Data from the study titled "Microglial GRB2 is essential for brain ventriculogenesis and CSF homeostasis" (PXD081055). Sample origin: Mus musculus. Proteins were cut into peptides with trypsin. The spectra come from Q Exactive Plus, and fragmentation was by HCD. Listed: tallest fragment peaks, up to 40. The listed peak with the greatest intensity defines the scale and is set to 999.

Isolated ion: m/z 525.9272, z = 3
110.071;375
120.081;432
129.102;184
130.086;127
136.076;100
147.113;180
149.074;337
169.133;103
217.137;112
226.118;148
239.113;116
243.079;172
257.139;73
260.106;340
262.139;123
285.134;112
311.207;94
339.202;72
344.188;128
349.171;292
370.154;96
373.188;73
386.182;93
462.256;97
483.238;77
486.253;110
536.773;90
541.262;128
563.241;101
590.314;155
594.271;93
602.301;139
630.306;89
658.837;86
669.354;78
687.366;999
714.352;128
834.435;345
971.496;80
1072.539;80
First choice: MQIMTHFPGAISDK
Confidence in the match: near certain, 99%
Precursor error: +0.8 ppm; Explained intensity: 83%; Bonds covered: 11 of 13; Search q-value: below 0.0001; Protein: D-beta-hydroxybutyrate dehydrogenase, mitochondrial (Bdh1, Q80XN0); Residues: 326-339; Protein's organism: Mus musculus
Peaks accounted for:
H immonium 110.071
F immonium 120.081
y1-18 129.102
y1-17 130.086
y1 147.113
PGA internal 226.118
TH internal 239.113
b2-17 243.079
HF-28 internal 257.139
b2 260.106
y2 262.139
HF internal 285.134
PGAI internal 339.202
y7(2+) 344.188
y3 349.171
MTH internal 370.154
b3 373.188
THF internal 386.182
y4 462.256
IMTH internal 483.238
y9(2+) 486.253
y10(2+) 536.773
PGAISD internal 541.262
y6 590.314
y12(2+) 658.837
y7-18 669.354
y7 687.366
y13-17(2+) 714.352
y8 834.435
y9 971.496
y10 1072.539